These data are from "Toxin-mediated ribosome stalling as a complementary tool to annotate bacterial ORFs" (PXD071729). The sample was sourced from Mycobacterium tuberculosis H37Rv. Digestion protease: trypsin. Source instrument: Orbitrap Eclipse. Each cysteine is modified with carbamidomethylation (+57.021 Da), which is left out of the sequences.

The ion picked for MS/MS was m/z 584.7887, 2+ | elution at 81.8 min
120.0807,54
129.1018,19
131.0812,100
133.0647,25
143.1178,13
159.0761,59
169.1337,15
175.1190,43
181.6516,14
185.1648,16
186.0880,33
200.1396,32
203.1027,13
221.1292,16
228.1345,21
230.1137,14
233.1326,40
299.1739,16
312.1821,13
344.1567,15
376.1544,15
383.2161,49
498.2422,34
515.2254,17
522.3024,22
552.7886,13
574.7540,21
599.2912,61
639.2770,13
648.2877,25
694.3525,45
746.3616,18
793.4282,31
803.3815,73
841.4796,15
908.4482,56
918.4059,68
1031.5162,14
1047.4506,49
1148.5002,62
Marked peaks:
- 175.12: y1+ +R
- 522.30: y4+ +FTV
- 694.35: y6+ +GD
- 793.43: y7+ +V
- 908.45: y8+ +D
- 376.15: b3+ +M[+15.9949]LD
- 233.13: a2+
- 552.79: precursor-CH4SO++
- 120.08: imm F
Proposed peptide: M[+15.9949]LDVGDFTVR, almost certain, 99%
Calculated mass: 1167.5594 Da | Error: +2.9 ppm | Matched intensity: 25% | Cleavages seen: 5 of 9 | Organism: Mycobacterium tuberculosis | Precursor neutral mass: 1167.563 Da | Residues the ladder does not order: M1-L2, G5-D6, F7-V9
Probable co-eluting peptide: SAANLFTEDGFTDAHR, charge 3, m/z 584.61; its peaks: b2+ 159.08, b3+ 230.11, b4+ 344.16, y3+ 383.22, y4+ 498.24, y5+ 599.29, y6+ 746.36, y7+ 803.38, y8+ 918.41, y9+ 1047.45, y10+ 1148.50